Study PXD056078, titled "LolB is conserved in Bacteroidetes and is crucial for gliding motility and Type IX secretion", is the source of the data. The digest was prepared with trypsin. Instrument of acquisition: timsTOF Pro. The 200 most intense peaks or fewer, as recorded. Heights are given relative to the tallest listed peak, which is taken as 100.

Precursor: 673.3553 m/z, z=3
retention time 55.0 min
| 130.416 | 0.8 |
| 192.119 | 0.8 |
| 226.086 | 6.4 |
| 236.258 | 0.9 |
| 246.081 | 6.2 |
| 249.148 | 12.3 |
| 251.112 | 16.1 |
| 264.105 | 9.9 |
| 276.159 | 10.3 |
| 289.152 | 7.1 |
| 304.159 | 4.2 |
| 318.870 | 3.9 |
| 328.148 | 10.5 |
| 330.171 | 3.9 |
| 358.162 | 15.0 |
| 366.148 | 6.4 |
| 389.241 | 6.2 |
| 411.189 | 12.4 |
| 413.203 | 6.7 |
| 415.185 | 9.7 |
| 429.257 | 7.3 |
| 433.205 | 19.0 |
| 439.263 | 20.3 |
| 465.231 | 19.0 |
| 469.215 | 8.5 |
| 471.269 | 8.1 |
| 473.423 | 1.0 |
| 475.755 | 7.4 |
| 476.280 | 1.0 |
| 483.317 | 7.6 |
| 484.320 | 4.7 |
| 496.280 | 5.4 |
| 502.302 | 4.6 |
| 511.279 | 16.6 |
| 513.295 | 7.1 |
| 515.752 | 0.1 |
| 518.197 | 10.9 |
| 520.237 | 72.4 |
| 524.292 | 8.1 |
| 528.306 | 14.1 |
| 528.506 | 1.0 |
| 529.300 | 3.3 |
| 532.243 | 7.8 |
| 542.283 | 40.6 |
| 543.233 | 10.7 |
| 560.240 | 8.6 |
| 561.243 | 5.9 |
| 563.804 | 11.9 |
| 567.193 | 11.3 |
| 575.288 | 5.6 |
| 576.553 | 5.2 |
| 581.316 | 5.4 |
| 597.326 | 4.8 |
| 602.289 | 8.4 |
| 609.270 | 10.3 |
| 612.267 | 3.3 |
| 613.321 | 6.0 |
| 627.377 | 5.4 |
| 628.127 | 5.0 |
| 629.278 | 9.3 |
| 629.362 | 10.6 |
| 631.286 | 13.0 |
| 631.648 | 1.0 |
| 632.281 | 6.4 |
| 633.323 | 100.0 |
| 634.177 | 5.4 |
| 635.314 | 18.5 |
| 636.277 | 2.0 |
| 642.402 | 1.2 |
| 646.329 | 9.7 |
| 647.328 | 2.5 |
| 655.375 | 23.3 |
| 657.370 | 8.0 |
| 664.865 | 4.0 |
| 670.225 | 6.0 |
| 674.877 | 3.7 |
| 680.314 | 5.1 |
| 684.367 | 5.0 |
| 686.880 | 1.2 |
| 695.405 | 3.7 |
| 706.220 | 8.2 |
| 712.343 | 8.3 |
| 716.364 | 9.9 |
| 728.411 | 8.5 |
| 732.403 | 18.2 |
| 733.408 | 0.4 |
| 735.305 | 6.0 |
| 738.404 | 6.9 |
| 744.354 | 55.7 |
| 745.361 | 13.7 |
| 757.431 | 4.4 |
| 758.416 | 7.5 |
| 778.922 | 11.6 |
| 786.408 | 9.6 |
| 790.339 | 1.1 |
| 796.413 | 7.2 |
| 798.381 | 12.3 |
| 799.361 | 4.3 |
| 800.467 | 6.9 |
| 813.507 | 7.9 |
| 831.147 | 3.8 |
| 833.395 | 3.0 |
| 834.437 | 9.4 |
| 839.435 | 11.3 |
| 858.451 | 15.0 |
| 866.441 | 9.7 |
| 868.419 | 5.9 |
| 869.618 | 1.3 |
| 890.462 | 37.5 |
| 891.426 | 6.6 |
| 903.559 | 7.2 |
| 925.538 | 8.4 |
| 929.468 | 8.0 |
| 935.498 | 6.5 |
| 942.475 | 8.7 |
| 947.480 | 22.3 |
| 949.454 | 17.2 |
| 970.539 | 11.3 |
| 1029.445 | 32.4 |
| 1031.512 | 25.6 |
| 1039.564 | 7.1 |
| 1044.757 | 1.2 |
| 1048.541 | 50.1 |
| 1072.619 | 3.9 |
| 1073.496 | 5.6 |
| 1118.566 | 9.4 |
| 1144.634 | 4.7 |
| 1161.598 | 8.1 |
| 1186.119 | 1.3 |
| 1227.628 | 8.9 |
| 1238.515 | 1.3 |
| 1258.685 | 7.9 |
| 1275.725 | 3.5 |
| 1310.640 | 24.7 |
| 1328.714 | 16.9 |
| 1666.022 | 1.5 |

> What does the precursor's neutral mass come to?
With 1.00728 as the proton mass, (m/z − 1.00728) × 3 = 2017.044 Da.

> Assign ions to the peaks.
- 304.159: y2
- 358.162: int LED
- 433.205: y3
- 465.231: y9-H2O++
- 520.237: y4
- 532.243: a5
- 560.240: b5
- 561.243: b5 isotope
- 581.316: y11++
- 633.323: y5
- 664.865: y13-NH3++
- 716.364: a7
- 732.403: y6
- 733.408: y6 isotope
- 744.354: b7
- 745.361: b7 isotope
- 778.922: y15-NH3++
- 839.435: b8-H2O
- 890.462: y8
- 929.468: y9-H2O
- 947.480: y9
- 970.539: b9
- 1031.512: y10-NH3
- 1048.541: y10
- 1161.598: y11
- 1328.714: y13-NH3

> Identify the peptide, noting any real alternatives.
1. AMLEDIAILTGGTVISEER (prob. 99%)

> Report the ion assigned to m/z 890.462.
What appears at m/z 890.462 is y8, namely the last 8 residues (GTVISEER), charge 1+.

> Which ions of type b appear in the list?
b5, b7 and b9.